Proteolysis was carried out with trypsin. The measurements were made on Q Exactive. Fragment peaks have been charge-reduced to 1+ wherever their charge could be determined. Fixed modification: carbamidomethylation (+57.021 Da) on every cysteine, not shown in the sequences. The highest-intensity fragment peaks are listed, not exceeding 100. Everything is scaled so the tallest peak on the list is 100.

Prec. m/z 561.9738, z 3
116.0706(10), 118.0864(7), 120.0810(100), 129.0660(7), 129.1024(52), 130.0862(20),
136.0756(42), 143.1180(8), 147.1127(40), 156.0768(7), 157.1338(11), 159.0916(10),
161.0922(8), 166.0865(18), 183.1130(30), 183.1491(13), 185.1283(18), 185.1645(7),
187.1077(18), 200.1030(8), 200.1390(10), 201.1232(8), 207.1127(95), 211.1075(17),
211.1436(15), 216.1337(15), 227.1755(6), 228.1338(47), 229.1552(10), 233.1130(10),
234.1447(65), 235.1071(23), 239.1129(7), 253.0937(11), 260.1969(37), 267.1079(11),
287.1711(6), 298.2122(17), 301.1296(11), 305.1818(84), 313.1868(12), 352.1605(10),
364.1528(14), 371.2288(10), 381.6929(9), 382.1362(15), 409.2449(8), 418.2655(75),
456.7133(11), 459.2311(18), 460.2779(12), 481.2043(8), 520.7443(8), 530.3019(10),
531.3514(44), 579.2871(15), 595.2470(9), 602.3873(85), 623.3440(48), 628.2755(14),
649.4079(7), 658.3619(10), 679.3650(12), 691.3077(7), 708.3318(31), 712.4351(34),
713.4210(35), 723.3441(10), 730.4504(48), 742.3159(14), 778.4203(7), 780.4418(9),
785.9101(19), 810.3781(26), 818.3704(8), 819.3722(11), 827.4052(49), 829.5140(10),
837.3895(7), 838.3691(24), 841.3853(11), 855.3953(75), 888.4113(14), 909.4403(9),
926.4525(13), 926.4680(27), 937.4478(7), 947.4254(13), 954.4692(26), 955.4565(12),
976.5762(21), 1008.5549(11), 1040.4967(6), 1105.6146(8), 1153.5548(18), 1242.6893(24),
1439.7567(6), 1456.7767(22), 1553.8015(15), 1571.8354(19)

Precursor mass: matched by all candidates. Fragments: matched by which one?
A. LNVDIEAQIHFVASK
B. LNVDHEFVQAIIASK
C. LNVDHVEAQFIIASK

B - LNVDHEFVQAIIASK.

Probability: 99%
Fragment matches:
ion	m/z
imm(F)	120.08
y1-H2O	129.10
y1-NH3	130.09
y1	147.11
int AI-CO	157.13
int AI	185.13
int QA	200.10
a2	200.14
y4-NH3 2+	201.12
b2-NH3	211.11
y2-H2O	216.13
int II	227.18
b2	228.13
y2	234.14
int HE-CO	239.11
int DH	253.09
int HE	267.11
y3-H2O	287.17
int AII	298.21
y3	305.18
int QAI	313.19
int VDH	352.16
int DHE	382.14
y4	418.27
int VDHE	481.20
y5	531.35
b5	579.29
y6	602.39
y12 2+	679.37
b6-NH3	691.31
b6	708.33
y7-H2O	712.44
y7-NH3	713.42
y7	730.45
y14 2+	785.91
a7	827.41
y8	829.51
b7-H2O	837.39
b7-NH3	838.37
b7	855.40
a8	926.47
b8-NH3	937.45
b8	954.47
y9	976.58
y10	1105.61
b10	1153.55
y11	1242.69
y13-NH3	1439.76
y13	1456.78
y14-NH3	1553.80